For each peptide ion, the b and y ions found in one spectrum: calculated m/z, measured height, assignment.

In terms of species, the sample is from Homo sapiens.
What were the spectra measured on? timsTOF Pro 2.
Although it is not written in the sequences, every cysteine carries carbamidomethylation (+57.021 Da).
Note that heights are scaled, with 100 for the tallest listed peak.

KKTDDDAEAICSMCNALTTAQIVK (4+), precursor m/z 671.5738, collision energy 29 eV
380.73: 6 (y_7++),
452.21: 99 (b_8++),
487.72: 57 (b_9++),
544.27: 57 (b_10++),
558.36: 25 (y_5+),
588.30: 27 (b_5+),
624.28: 50 (b_11++),
659.41: 100 (y_6+),
703.33: 28 (b_6+),
718.87: 57 (y_13++),
733.32: 61 (b_13++),
760.46: 42 (y_7+),
774.36: 28 (b_7+),
813.33: 48 (b_14++),
870.36: 45 (b_15++),
873.54: 55 (y_8+),
905.87: 52 (b_16++),
944.58: 41 (y_9+),
974.44: 37 (b_9+),
1058.62: 7 (y_10+),
1087.53: 39 (b_10+),
1163.52: 44 (y_21++)

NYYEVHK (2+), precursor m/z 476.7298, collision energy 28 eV
278.11: 48 (b_2+),
284.17: 48 (y_2+),
383.24: 93 (y_3+),
441.18: 10 (b_3+),
512.28: 50 (y_4+),
675.35: 100 (y_5+),
838.41: 52 (y_6+)

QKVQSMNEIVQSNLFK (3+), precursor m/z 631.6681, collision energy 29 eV
294.18: 48 (y_2+),
356.23: 51 (b_3+),
368.70: 65 (y_6++),
407.27: 50 (y_3+),
473.23: 39 (b_8++),
474.78: 47 (y_8++),
484.29: 32 (b_4+),
521.31: 56 (y_4+),
571.32: 26 (b_5+),
608.34: 65 (y_5+),
702.36: 35 (b_6+),
736.40: 100 (y_6+),
816.40: 35 (b_7+),
835.47: 43 (y_7+),
945.45: 34 (b_8+),
948.55: 29 (y_8+),
1058.53: 29 (b_9+),
1077.59: 13 (y_9+),
1157.60: 13 (b_10+)

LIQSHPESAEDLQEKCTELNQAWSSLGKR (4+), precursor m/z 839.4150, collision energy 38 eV
227.18: 100 (b_2+),
303.21: 61 (y_2+),
324.20: 50 (y_6++),
360.24: 36 (y_3+),
417.24: 99 (y_7++),
473.32: 14 (y_4+),
516.78: 52 (y_9++),
546.77: 51 (b_10++),
560.35: 29 (y_5+),
579.32: 54 (b_5+),
604.28: 44 (b_11++),
630.35: 62 (y_11++),
647.38: 81 (y_6+),
660.83: 65 (b_12++),
676.38: 34 (b_6+),
724.85: 41 (b_13++),
789.38: 68 (b_14++),
805.42: 19 (b_7+),
825.41: 46 (y_14++),
833.46: 86 (y_7+),
889.45: 52 (y_15++),
904.50: 45 (y_8+),
933.44: 47 (b_16++),
953.98: 65 (y_16++),
983.96: 29 (b_17++),
1018.00: 29 (y_17++),
1032.56: 39 (y_9+),
1048.48: 54 (b_18++),
1074.55: 53 (y_18++),
1092.53: 6 (b_10+),
1105.03: 51 (b_19++),
1132.06: 58 (y_19++),
1146.60: 20 (y_10+),
1162.05: 42 (b_20++),
1207.56: 22 (b_11+),
1261.59: 35 (b_22++),
1320.64: 6 (b_12+),
1448.70: 57 (b_13+),
1577.74: 41 (b_14+)

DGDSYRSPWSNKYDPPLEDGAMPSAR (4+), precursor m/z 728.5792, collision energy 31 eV
215.62: 84 (y_4++),
246.16: 26 (y_2+),
281.14: 39 (y_5++),
288.08: 26 (b_3+),
333.19: 49 (y_3+),
430.24: 89 (y_4+),
439.69: 69 (b_8++),
561.28: 58 (y_5+),
572.28: 59 (y_11++),
576.24: 50 (b_10++),
620.80: 50 (y_12++),
632.32: 32 (y_6+),
689.34: 43 (y_7+),
694.28: 72 (b_6+),
697.31: 24 (b_12++),
778.84: 89 (b_13++),
781.31: 29 (b_7+),
804.37: 83 (y_8+),
836.36: 100 (b_14++),
878.36: 62 (b_8+),
884.88: 49 (b_15++),
924.43: 26 (y_17++),
933.41: 46 (b_16++),
933.41: 98 (y_9+),
989.95: 57 (b_17++),
1046.49: 44 (y_10+),
1054.47: 44 (b_18++),
1064.44: 35 (b_9+),
1140.50: 30 (b_20++),
1151.48: 14 (b_10+),
1176.01: 57 (b_21++),
1241.53: 35 (b_22++),
1265.52: 15 (b_11+),
1393.61: 30 (b_12+),
1671.70: 14 (b_14+)

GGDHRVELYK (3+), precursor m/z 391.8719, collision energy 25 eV
310.18: 64 (y_2+),
311.66: 87 (b_6++),
367.14: 80 (b_4+),
423.26: 47 (y_3+),
472.77: 81 (y_7++),
523.24: 54 (b_5+),
552.30: 100 (y_4+),
558.79: 87 (y_9++),
622.31: 8 (b_6+),
751.35: 64 (b_7+),
807.47: 40 (y_6+),
864.43: 36 (b_8+)

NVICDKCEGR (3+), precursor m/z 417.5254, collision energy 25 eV
325.16: 30 (y_5++),
361.18: 28 (y_3+),
382.67: 43 (y_6++),
462.69: 33 (y_7++),
487.23: 15 (b_4+),
519.23: 36 (y_8++),
521.21: 100 (y_4+),
649.31: 54 (y_5+),
764.34: 57 (y_6+),
924.37: 19 (y_7+)

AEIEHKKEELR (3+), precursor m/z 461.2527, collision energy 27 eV
288.20: 45 (y_2+),
417.25: 21 (y_3+),
470.27: 43 (y_7++),
534.79: 38 (y_8++),
546.29: 83 (y_4+),
580.27: 6 (b_5+),
591.34: 100 (y_9++),
655.86: 54 (y_10++),
674.38: 64 (y_5+),
708.37: 47 (b_6+),
802.48: 62 (y_6+),
939.54: 34 (y_7+)

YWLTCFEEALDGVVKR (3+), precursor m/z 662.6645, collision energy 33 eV
303.21: 81 (y_2+),
350.15: 51 (b_2+),
393.75: 35 (y_7++),
558.31: 51 (y_10++),
558.37: 74 (y_5+),
631.84: 47 (y_11++),
673.40: 44 (y_6+),
711.86: 55 (y_12++),
762.38: 39 (y_13++),
786.48: 73 (y_7+),
818.92: 100 (y_14++),
857.52: 43 (y_8+),
986.56: 53 (y_9+),
1115.61: 19 (y_10+),
1129.47: 22 (b_8+)

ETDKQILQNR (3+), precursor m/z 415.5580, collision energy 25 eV
289.16: 8 (y_2+),
417.22: 39 (y_3+),
450.27: 6 (y_7++),
474.22: 5 (b_4+),
507.79: 7 (y_8++),
530.30: 100 (y_4+),
558.31: 7 (y_9++),
602.28: 13 (b_5+),
643.39: 7 (y_5+),
715.36: 8 (b_6+),
771.45: 25 (y_6+),
828.45: 5 (b_7+),
899.54: 5 (y_7+),
1014.57: 4 (y_8+)

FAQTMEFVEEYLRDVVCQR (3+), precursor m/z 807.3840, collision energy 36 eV
347.17: 100 (b_3+),
523.28: 47 (y_8++),
579.26: 26 (b_5+),
604.81: 62 (y_9++),
661.35: 49 (y_5+),
669.34: 41 (y_10++),
708.30: 18 (b_6+),
733.86: 61 (y_11++),
776.37: 22 (y_6+),
783.39: 46 (y_12++),
856.92: 33 (y_13++),
880.40: 25 (b_14++),
921.45: 43 (y_14++),
986.97: 25 (y_15++),
1037.49: 60 (y_16++),
1101.52: 31 (y_17++),
1137.04: 25 (y_18++)

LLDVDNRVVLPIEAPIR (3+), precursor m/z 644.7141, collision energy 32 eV
227.18: 39 (b_2+),
342.20: 26 (b_3+),
385.26: 45 (y_3+),
398.24: 66 (y_7++),
441.27: 36 (b_4+),
454.78: 60 (y_8++),
456.29: 38 (y_4+),
585.34: 64 (y_5+),
631.90: 32 (y_11++),
688.92: 33 (y_12++),
698.42: 64 (y_6+),
795.47: 38 (y_7+),
795.97: 30 (y_14++),
826.44: 27 (b_7+),
853.48: 100 (y_15++),
908.56: 36 (y_8+),
910.03: 36 (y_16++),
925.51: 12 (b_8+),
1007.62: 23 (y_9+),
1024.58: 15 (b_9+),
1137.66: 20 (b_10+)

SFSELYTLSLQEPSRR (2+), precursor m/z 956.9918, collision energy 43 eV
451.18: 100 (b_4+),
515.30: 96 (y_4+),
564.27: 22 (b_5+),
644.35: 68 (y_5+),
772.41: 29 (y_6+),
828.38: 20 (b_7+),
941.46: 49 (b_8+),
972.52: 55 (y_8+),
1028.49: 49 (b_9+)

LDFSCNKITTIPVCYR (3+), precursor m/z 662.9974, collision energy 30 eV
229.12: 11 (b_2+),
347.67: 19 (y_5++),
376.19: 10 (b_3+),
433.20: 24 (b_7++),
463.22: 12 (b_4+),
489.74: 13 (b_8++),
498.21: 11 (y_3+),
540.26: 13 (b_9++),
590.79: 21 (b_10++),
597.28: 19 (y_4+),
623.25: 7 (b_5+),
625.85: 15 (y_10++),
682.87: 16 (y_11++),
694.33: 100 (y_5+),
737.29: 7 (b_6+),
762.89: 11 (y_12++),
806.40: 8 (y_13++),
807.42: 23 (y_6+),
865.39: 9 (b_7+),
879.94: 12 (y_14++),
908.47: 22 (y_7+),
937.45: 8 (y_15++),
978.47: 16 (b_8+),
1009.51: 10 (y_8+),
1079.52: 8 (b_9+),
1122.60: 10 (y_9+),
1180.57: 16 (b_10+),
1250.69: 17 (y_10+),
1293.65: 6 (b_11+)